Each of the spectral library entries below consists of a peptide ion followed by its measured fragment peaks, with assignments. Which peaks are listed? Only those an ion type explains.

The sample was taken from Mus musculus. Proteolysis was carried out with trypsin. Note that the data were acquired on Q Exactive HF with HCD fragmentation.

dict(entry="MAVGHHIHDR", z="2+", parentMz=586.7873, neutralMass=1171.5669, m_z=np.array([175.09, 175.12, 195.08, 203.08, 332.14, 427.20, 540.29, 677.34, 970.49]), ab=np.array([26, 100, 15, 31, 19, 55, 53, 78, 13]), label=["a2", "y1", "int GH", "b2", "int GHH", "y3", "y4", "y5", "y8"])
How sure: confident, 99%

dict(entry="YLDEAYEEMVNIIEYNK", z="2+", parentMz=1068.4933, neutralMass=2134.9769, m_z=np.array([129.10, 136.08, 147.11, 201.09, 201.12, 227.18, 229.12, 245.08, 249.16, 261.15, 277.15, 293.11, 298.10, 316.11, 364.15, 392.18, 424.22, 429.20, 521.22, 553.26, 666.34, 779.42, 893.47, 992.54, 1123.58, 1252.61, 1544.71]), ab=np.array([15, 100, 6, 6, 4, 5, 9, 28, 43, 18, 15, 6, 5, 41, 8, 25, 18, 6, 5, 25, 20, 5, 17, 5, 5, 8, 9]), label=["y1-H2O", "imm(Y)", "y1", "int EA", "int LD-CO", "int II", "int LD", "int DE", "a2", "y2", "b2", "int YE", "int DEA-H2O", "int DEA", "int EAY", "b3", "y3", "int LDEA", "b4", "y4", "y5", "y6", "y7", "y8", "y9", "y10", "y12"])
How sure: confident, 99%

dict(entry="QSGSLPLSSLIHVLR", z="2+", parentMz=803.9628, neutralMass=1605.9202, m_z=np.array([175.12, 216.10, 298.17, 342.14, 343.12, 360.15, 524.33, 567.85, 924.56, 1037.65, 1134.70, 1247.78]), ab=np.array([11, 19, 9, 14, 8, 8, 11, 8, 19, 9, 100, 7]), label=["y1", "b2", "int SLP", "b4-H2O", "b4-NH3", "b4", "y4", "y10++", "y8", "y9", "y10", "y11"])
How sure: confident, 99%

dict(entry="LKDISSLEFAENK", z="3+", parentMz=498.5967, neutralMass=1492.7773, m_z=np.array([120.08, 129.10, 130.09, 147.11, 244.13, 261.16, 357.21, 372.19, 461.23, 608.30, 737.34]), ab=np.array([93, 100, 46, 60, 17, 40, 16, 16, 28, 27, 15]), label=["imm(F)", "y1-H2O", "y1-NH3", "y1", "y2-NH3", "y2", "b3", "y3-H2O", "y4", "y5", "y6"])
How sure: confident, 99%

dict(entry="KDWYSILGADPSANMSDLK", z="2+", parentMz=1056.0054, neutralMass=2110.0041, m_z=np.array([129.10, 130.09, 136.08, 147.11, 201.12, 226.12, 244.13, 260.20, 302.11, 430.21, 462.25, 501.21, 565.28, 593.28, 680.30, 707.34, 765.39, 775.37, 793.39, 888.45, 906.46, 944.44, 962.46, 1077.48, 1148.53, 1149.55, 1205.54, 1318.63, 1431.70, 1518.74]), ab=np.array([40, 14, 19, 24, 10, 14, 18, 21, 13, 11, 10, 6, 11, 17, 12, 14, 13, 8, 22, 10, 16, 9, 100, 16, 9, 21, 47, 37, 9, 17]), label=["y1-H2O", "y1-NH3", "imm(Y)", "y1", "int SI", "b2-H2O", "b2", "y2", "int DW", "b3", "y4", "int PSANM", "a4", "b4", "b5", "y6", "a6", "b6-H2O", "b6", "b7-H2O", "b7", "y9-H2O", "y9", "y10", "y11", "b10", "y12", "y13", "y14", "b14"])
How sure: confident, 99%